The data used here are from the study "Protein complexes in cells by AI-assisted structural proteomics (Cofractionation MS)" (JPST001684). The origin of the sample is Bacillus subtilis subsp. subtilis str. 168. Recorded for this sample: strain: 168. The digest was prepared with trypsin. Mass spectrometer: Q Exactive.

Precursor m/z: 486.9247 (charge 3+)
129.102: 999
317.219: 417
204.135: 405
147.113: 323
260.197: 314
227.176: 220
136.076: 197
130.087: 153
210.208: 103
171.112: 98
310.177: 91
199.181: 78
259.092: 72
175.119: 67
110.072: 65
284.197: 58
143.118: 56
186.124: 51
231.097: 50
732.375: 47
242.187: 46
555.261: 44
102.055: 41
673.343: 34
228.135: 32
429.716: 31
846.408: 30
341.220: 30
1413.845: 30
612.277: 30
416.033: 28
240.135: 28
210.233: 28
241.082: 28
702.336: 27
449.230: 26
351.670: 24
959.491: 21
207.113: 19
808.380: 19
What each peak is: 147.113 [y_1 +K], 310.177 [y_2 +Y], 732.375 [y_6], 846.408 [y_7 +N], 959.491 [y_8 +L], 673.343 [y_11²⁺ +KEE], 449.230 [y_11³⁺], 242.187 [b_2 +IK], 129.102 [y_1-H2O], 130.087 [y_1-NH3], 102.055 [Imm-E], 110.072 [Imm-H], 136.076 [Imm-Y]
Putative peptide: IKEELNGHEVYK (99%)
PTMs: none; Monoisotopic mass: 1457.7514 Da; Matched intensity: 46%; Observed mass: 1457.752 Da; Order not shown by the fragments: G7-V10